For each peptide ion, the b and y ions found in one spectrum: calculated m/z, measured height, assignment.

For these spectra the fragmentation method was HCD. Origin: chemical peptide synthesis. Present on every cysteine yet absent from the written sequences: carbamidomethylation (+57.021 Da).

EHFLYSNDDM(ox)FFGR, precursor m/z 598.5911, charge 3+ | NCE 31
526.277|100 y4
379.209|81 y3
414.177|61 b3
267.109|57 b2
527.261|51 b4
232.140|41 y2
673.313|24 y5
690.325|23 b5
788.340|19 y6
175.119|13 y1
903.367|12 y7
1104.442|9 y9
1121.453|9 b9
337.160|7 y5(2+)
777.357|7 b6

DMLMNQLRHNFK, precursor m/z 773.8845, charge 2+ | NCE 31
247.075|100 b2
360.159|62 b3
627.298|51 b10(2+)
1056.570|49 y8
1187.610|37 y9
650.851|28 y10(2+)
716.371|28 y11(2+)
1002.486|27 b8
408.224|25 y3
700.832|24 b11(2+)
814.468|24 y6
294.181|23 y2
594.309|23 y9(2+)
545.283|20 y4
1139.545|16 b9
942.527|15 y7
528.789|13 y8(2+)
570.276|13 b9(2+)
147.113|12 y1
1253.588|9 b10
1300.694|9 y10
491.199|7 b4
733.301|6 b6
501.747|3 b8(2+)
846.385|3 b7

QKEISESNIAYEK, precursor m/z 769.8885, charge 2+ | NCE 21
1040.490|100 y9
1282.616|100 y11
386.203|50 b3
1153.573|50 y10
439.219|25 y3
705.859|25 y12(2+)
824.415|25 y7

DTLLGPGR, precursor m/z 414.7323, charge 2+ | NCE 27
386.215|100 y4
499.299|70 y5
612.383|25 y6
217.082|19 b2
329.193|13 y3
330.166|13 b3
175.119|3 y1
306.695|2 y6(2+)
443.250|1 b4

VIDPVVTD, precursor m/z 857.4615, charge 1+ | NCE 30
524.308|100 b5
530.282|100 y5
425.239|65 b4
623.376|59 b6
328.187|57 b3
334.161|32 y3
213.160|18 b2
235.092|16 y2
724.424|13 b7